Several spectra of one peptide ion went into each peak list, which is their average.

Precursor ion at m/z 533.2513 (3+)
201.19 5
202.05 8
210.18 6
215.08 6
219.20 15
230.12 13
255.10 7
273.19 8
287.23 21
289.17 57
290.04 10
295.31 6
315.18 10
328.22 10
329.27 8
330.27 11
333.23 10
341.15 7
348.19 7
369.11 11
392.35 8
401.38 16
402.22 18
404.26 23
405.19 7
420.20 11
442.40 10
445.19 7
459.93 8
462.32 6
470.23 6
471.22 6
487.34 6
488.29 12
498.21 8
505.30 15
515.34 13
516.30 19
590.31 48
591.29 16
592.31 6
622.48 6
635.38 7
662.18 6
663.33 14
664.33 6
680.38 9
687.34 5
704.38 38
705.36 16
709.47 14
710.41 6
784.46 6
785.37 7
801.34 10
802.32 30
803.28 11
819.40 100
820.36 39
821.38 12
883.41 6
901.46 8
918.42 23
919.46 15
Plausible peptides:
  FANSLFVNN[+0.9840]WDNR (0.50)
  FANSLFVN[+0.9840]NWDNR (0.45)
Positional isomers that this scan does not fully resolve.
Marked peaks, assuming the first:
b2-H2O 201.19
b2 219.20
y2 289.17
b3-H2O 315.18
b3 333.23
y6-H2O 2+ 401.38
b4-H2O 402.22
y3 404.26
y3 13C 405.19
b4 420.20
y7 2+ 459.93
b5-H2O 515.34
b5-NH3 516.30
y4 590.31
y4 13C 591.29
b6 680.38
y5-H2O 687.34
y5 705.36
y6-H2O 801.34
y6-NH3 802.32
y6-NH3 13C 803.28
y6 819.40
y6 13C 820.36
y7-NH3 901.46
y7 918.42
y7 13C 919.46

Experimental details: In terms of species, the sample is from Escherichia coli. The fragmentation method was HCD. Fragment masses are of low resolution, good to about 0.5 m/z.